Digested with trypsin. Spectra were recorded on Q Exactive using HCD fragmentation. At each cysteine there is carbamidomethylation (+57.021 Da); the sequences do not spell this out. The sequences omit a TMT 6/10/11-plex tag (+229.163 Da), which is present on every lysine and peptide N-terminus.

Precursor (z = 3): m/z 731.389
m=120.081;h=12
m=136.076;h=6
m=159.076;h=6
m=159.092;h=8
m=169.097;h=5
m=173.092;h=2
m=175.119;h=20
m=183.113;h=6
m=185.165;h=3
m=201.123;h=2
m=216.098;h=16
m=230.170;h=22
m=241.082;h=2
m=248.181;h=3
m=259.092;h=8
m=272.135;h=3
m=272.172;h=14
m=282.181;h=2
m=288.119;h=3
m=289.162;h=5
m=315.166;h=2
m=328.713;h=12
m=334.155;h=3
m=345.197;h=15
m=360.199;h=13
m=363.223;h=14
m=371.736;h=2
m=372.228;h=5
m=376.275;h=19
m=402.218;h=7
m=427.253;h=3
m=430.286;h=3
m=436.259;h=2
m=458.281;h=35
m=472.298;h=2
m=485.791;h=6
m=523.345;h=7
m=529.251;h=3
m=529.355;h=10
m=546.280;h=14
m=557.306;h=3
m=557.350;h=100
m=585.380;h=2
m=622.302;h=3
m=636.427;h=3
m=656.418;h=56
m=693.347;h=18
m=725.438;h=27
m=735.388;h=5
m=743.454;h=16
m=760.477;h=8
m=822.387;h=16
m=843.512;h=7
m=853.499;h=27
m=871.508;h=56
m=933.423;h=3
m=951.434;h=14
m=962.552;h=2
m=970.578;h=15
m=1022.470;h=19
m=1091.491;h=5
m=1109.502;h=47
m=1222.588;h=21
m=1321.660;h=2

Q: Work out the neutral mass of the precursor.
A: With 1.00728 as the proton mass, (m/z − 1.00728) × 3 = 2191.145 Da.

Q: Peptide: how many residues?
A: Residues: 17.

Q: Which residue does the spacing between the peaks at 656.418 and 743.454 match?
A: The interval measures 87.036 and matches serine (S), residue mass 87.032.

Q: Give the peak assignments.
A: 175.119 [y1] | 289.162 [y2] | 360.199 [y3] | 546.280 [y4] | 693.347 [y5] | 822.387 [y6] | 951.434 [y7] | 1022.470 [y8] | 1109.502 [y9] | 1222.588 [y10] | 1321.660 [y11] | 345.197 [b1] | 458.281 [b2] | 557.350 [b3] | 656.418 [b4] | 743.454 [b5] | 871.508 [b6] | 970.578 [b7] | 272.135 [y2-NH3] | 529.251 [y4-NH3] | 933.423 [y7-H2O] | 1091.491 [y9-H2O] | 725.438 [b5-H2O] | 853.499 [b6-H2O] | 430.286 [a2] | 529.355 [a3] | 843.512 [a6] | 159.076 [int SA] | 183.113 [int IS-H2O] | 201.123 [int IS] | 216.098 [int SQ] | 241.082 [int EE-H2O] | 259.092 [int EE] | 288.119 [int SAE] | 315.166 [int VSQ] | 334.155 [int FW] | 120.081 [Imm-F] | 159.092 [Imm-W] | 230.170 [intact tag]

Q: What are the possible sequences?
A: DLVVSQVISAEEFWANR (firm, 99%)

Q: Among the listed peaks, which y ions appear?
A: y1, y2, y3, y4, y5, y6, y7, y8, y9, y10 and y11.